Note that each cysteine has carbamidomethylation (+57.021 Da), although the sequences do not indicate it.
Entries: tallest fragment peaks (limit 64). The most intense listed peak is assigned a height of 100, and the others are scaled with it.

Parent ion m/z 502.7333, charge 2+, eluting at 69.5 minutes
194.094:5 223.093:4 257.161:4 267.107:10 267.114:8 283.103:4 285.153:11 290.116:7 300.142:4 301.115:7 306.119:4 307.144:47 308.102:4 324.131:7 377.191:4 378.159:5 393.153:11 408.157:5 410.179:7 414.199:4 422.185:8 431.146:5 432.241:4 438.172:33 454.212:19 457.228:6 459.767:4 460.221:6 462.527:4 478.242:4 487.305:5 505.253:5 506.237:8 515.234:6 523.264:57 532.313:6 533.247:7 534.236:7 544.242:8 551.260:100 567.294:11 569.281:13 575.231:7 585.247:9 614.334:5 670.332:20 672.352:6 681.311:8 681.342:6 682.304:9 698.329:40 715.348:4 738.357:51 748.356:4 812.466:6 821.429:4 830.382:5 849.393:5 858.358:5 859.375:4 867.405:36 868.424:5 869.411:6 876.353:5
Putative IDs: {"HEGNIFCK": "85%", "HEGNLFCK": "15%"}
The I/L forms fit the peaks equally well.
PTMs: only the fixed ones; Elemental formula: C43H65N13O13S; Backbone bonds with an ion: 7 of 7; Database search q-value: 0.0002; Neutral mass: 1003.452 Da; Peptide ends: one end was not made by the enzyme; Order taken from the database: none
Labelled peaks for the first candidate: 267.107 (b2), 283.103 (int(EGN-H2O)), 290.116 (y2-NH3), 301.115 (int(EGN)), 306.119 (b3-H2O), 307.144 (y2), 324.131 (b3), 410.179 (a4), 414.199 (int(EGNI)), 438.172 (b4), 454.212 (y3), 523.264 (a5), 533.247 (b5-H2O), 534.236 (b5-NH3), 551.260 (b5), 567.294 (y4), 670.332 (a6), 681.311 (b6-NH3), 681.342 (y5), 698.329 (b6), 738.357 (y6), 849.393 (y7-H2O), 858.358 (b7), 867.405 (y7)

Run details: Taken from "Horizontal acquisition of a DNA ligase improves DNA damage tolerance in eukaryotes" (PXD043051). Origin (species): Adineta vaga. Conditions of this sample: material: whole animal soluble protein extract. enzyme=trypsin. What were the spectra measured on? timsTOF Pro.